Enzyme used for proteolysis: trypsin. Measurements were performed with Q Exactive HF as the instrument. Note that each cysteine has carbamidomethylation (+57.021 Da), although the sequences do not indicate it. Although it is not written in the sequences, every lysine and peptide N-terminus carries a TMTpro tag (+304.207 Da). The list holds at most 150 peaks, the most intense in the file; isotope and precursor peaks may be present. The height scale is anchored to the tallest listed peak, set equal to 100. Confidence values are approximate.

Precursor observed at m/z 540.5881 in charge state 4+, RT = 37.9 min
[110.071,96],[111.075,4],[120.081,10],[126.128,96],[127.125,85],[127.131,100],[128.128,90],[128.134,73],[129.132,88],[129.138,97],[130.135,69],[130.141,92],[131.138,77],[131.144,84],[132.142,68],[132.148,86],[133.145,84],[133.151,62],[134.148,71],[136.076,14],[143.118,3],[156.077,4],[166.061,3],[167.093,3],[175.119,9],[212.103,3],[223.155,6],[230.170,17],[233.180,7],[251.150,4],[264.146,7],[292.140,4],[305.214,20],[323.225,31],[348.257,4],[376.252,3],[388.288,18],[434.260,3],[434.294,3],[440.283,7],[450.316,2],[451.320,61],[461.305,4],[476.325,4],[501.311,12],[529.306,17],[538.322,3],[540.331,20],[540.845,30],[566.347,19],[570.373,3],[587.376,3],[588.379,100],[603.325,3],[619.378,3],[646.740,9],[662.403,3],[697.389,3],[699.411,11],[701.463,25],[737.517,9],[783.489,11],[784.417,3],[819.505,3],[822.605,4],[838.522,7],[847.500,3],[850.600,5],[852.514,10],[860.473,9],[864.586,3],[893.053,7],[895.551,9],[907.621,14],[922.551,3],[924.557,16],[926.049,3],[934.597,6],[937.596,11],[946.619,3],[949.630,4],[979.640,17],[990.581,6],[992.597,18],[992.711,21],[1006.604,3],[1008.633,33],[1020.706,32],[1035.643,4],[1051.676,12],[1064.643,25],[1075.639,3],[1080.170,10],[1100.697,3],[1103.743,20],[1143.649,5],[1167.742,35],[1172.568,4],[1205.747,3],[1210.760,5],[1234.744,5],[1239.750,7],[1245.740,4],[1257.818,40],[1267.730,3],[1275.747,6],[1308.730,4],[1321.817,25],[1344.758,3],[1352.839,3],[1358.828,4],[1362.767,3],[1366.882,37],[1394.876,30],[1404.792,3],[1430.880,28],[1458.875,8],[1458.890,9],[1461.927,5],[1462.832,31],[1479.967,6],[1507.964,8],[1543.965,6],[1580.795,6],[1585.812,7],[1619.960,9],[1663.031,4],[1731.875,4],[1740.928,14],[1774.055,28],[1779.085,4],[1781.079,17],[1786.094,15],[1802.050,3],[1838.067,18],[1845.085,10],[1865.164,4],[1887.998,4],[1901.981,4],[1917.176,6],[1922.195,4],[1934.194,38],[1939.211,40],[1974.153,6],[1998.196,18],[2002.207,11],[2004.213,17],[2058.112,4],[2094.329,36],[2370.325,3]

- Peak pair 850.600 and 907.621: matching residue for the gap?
  The separation is 57.021, consistent with glycine (G) at residue mass 57.021.

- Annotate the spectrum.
  451.320 y1 +K
588.379 y2 +H
701.463 y3 +I
838.522 y4 +H
895.551 y5 +G
992.597 y6 +P
737.517 b1 +K
850.600 b2 +I
907.621 b3 +G
1020.706 b4 +I
1167.742 b5 +M(+15.99)
1321.817 b7 +PG
1458.875 b8 +H
434.294 y1-NH3
1075.639 y7-CH4SO
1245.740 y9-CH4SO
1358.828 y10-CH4SO
1103.743 b5-CH4SO
1257.818 b7-CH4SO
1394.876 b8-CH4SO
1507.964 b9-CH4SO
822.605 a2
992.711 a4
1430.880 a8
1080.170 precursor^2+
292.140 int. PGH
110.071 imm(H)
305.214 cleaved tag
126.128 tag reporter
127.125 tag reporter
127.131 tag reporter
128.128 tag reporter
128.134 tag reporter
129.132 tag reporter
129.138 tag reporter
130.135 tag reporter
130.141 tag reporter
131.138 tag reporter
131.144 tag reporter
132.142 tag reporter
132.148 tag reporter
133.145 tag reporter
133.151 tag reporter
134.148 tag reporter
111.075 imm(H) M+1

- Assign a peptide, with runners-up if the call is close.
  KIGIM(+15.99)PGHIHK 98%

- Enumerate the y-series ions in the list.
  y1, y2, y3, y4, y5 and y6.

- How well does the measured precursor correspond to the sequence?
  Since the calculated m/z is 540.5880, the error works out to +0.1 ppm.

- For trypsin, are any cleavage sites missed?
  Yes, 1; the enzyme did not cut after K1.

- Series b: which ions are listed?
  b1, b2, b3, b4, b5, b7 and b8.